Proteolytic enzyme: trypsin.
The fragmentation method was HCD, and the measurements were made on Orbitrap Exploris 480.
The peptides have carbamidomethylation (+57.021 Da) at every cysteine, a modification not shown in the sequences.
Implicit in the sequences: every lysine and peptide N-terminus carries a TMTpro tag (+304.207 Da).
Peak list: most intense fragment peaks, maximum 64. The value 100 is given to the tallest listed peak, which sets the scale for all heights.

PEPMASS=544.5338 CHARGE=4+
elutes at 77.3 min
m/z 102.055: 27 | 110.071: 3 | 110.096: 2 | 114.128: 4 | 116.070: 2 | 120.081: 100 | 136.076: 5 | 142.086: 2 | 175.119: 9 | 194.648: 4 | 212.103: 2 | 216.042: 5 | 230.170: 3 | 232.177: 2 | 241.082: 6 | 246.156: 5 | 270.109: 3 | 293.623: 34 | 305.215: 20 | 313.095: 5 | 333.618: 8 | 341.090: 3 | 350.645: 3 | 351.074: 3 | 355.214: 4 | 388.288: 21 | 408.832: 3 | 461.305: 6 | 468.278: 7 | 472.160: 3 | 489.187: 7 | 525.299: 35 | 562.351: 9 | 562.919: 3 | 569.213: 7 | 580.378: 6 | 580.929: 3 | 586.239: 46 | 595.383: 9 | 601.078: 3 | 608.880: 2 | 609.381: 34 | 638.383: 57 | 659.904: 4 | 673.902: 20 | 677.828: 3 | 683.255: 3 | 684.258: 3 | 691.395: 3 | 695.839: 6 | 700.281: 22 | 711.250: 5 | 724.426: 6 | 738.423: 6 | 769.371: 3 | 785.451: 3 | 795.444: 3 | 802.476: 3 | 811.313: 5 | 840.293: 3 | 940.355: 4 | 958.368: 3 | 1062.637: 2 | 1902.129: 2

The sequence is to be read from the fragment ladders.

Precursor at m/z 544.5338 and 4+, hence neutral mass 2174.106 Da.

For the y series, read from the C-terminus and start from water plus a proton (19.018):
y1 175.119: +156.101 = R
y2 246.156: +71.037 = A
y3 489.187: +243.031 = Y(+79.97)
y4 586.239: +97.052 = P
y5 700.281: +114.042 = N
y7 958.368: +258.087 = a mass that would fit E + E
Delta mass, final y ion to intact peptide (MH+): 1216.75 = a gap, not read here

b series read N-terminus first; origin at a proton (1.007):
b1 468.278: +467.271 = Y with the terminal +304.21
b2 525.299: +57.021 = G
b3 638.383: +113.084 = L/I
b4 785.451: +147.068 = F

From b 785.451, y 958.368 and the neutral mass: 432.30 = K(+304.21)

Combined: YGLFK{258.087}NPY[Phospho]AR. These steps give only the mass of each gap. Read L as L or I.

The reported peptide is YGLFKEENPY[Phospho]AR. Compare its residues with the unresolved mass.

Gap 258.087 -> EE (258.085)
Whole peptide: calculated 2174.106 Da, measured 2174.106.

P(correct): 0.99
Peak assignments: y1+ (175.119); y2+ (246.156); y3+ (489.187); y4+ (586.239); y4++ (293.623); y5+ (700.281); y5++ (350.645); y7+ (958.368); y8++ (695.839); y9++ (769.371); b1+ (468.278); b2+ (525.299); b3+ (638.383); b4+ (785.451); b5++ (609.381); b6++ (673.902); b7++ (738.423); b8++ (795.444); y3-NH3+ (472.160); y4-NH3+ (569.213); y5-NH3+ (683.255); y6-H2O+ (811.313); y7-H2O+ (940.355); internal NP (212.103); internal PY[Phospho]-CO (313.095); internal PY[Phospho] (341.090); internal KE (562.351); internal FK (580.378); internal KEE (691.395); imm(E) (102.055); imm(F) (120.081); imm(Y) (136.076); imm(Y(ph)) (216.042); tag ion (305.215)